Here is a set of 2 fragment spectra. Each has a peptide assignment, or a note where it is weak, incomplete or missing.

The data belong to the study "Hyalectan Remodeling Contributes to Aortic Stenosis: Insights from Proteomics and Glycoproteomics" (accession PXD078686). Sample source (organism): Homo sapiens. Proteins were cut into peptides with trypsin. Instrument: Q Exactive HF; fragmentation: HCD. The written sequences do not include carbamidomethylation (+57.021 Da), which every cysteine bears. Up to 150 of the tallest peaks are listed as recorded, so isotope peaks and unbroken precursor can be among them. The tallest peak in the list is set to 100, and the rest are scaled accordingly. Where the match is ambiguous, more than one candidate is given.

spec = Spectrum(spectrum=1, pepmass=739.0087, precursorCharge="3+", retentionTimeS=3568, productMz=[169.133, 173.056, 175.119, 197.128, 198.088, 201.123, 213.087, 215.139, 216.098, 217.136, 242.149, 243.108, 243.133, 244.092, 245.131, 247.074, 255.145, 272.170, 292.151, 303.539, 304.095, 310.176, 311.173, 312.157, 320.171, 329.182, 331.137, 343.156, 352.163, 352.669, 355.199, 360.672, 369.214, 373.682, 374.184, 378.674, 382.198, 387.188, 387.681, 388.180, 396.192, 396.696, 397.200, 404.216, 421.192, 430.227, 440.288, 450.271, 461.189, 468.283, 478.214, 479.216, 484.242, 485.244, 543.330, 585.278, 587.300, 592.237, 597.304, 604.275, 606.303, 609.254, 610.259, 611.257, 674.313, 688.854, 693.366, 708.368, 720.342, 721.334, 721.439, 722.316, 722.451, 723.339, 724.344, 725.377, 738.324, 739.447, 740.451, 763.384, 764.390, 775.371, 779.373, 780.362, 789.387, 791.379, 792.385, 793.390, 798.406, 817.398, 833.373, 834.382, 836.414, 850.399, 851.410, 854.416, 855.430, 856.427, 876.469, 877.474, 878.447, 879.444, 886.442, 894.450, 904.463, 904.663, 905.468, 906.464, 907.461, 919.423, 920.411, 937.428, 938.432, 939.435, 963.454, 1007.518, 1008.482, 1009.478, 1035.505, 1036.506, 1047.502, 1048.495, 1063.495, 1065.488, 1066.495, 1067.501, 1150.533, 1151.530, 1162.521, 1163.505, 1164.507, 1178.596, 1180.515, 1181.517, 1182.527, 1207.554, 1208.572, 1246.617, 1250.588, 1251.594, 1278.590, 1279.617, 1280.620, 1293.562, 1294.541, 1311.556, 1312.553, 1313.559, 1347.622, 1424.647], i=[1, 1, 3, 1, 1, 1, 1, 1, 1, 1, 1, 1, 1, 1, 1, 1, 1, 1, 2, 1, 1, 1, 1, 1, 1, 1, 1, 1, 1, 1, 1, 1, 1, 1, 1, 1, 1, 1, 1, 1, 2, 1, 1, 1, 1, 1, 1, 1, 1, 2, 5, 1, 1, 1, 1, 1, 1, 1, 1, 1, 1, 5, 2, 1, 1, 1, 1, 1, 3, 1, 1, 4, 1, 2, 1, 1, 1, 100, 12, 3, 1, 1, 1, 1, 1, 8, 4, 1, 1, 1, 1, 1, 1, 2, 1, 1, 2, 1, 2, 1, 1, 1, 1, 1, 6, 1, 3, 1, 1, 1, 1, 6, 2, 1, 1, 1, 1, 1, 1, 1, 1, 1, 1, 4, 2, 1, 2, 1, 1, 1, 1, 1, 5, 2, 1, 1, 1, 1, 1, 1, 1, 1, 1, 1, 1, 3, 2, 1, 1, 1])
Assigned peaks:
y1: 175.119
b2: 320.171
b6: 606.303
b7: 720.342
b7²⁺: 360.672
b8: 791.379
b8²⁺: 396.192
b9: 904.463
b10: 1035.505
b11: 1150.533
b12: 1207.554
b12²⁺: 604.275
b13: 1278.590
b7-NH3²⁺: 352.163
b8-H2O²⁺: 387.188
b8-NH3²⁺: 387.681
b14-H2O: 1347.622
b14-H2O²⁺: 674.313
a8: 763.384
a9: 876.469
a13: 1250.588
int. GAS-H2O: 198.088
int. GAS: 216.098
int. AGN: 243.108
int. DGA: 244.092
int. MDG: 304.095
int. SQL-H2O: 311.173
int. SQL: 329.182
b8-NH3²⁺ iso1: 388.180
b8²⁺ iso1: 396.696
b8²⁺ iso2: 397.200
a8 iso1: 764.390
b8 iso1: 792.385
b8 iso2: 793.390
a9 iso1: 877.474
b9 iso1: 905.468
b9 iso2: 906.464
b9 iso3: 907.461
b10 iso1: 1036.506
b11 iso1: 1151.530
a13 iso1: 1251.594
Ranked matches:
- YRGTAGNALMDGASQLMGEN(+0.98)R picked at isotope +2 (confidence 70%)
- YRGTAGNALMDGASQ(+0.98)LMGENR picked at isotope +2 (confidence 20%)
Protein match: Fibrinogen beta chain (FGB, P02675)
Position in protein: 375-395

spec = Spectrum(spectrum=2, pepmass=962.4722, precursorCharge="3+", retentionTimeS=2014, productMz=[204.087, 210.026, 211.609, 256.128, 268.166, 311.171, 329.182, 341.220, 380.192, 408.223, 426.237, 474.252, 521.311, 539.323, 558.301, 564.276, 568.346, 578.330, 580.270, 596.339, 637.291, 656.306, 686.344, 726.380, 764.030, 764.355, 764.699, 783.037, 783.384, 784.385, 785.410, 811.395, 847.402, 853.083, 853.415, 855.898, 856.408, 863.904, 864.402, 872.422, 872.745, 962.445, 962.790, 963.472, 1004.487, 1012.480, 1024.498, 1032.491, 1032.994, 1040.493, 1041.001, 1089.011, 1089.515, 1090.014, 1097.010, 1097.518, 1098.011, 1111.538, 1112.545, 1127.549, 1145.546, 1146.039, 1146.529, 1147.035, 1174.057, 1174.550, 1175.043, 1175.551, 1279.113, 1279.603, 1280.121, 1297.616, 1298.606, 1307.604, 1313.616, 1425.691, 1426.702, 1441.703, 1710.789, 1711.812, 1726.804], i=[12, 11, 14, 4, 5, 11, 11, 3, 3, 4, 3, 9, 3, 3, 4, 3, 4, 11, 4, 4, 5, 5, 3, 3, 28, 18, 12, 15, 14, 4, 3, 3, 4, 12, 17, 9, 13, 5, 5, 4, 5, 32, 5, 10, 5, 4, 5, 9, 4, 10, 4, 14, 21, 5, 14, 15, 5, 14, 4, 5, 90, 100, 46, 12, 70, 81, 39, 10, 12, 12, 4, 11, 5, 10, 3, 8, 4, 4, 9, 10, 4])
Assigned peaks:
y6: 558.301
y8: 726.380
y12: 1040.493
y13: 1127.549
y13²⁺: 564.276
y15: 1313.616
y16: 1441.703
y19: 1726.804
y19²⁺: 863.904
y25²⁺: 1097.010
y26²⁺: 1145.546
y27²⁺: 1174.057
y29²⁺: 1279.113
y30²⁺: 1307.604
b4: 329.182
b5: 426.237
b6: 539.323
b7: 596.339
b4-H2O: 311.171
b5-H2O: 408.223
b6-H2O: 521.311
b7-H2O: 578.330
a7: 568.346
int. TGP: 256.128
int. GPI: 268.166
y19²⁺ iso1: 864.402
y25²⁺ iso1: 1097.518
y25²⁺ iso2: 1098.011
y26²⁺ iso1: 1146.039
y27²⁺ iso1: 1174.550
y27²⁺ iso2: 1175.043
y27²⁺ iso3: 1175.551
Ranked matches:
- GLTGPIGPP(+15.99)GPAGAP(+15.99)GDKGESGP(+15.99)SGPAGPTGAR (confidence 30%)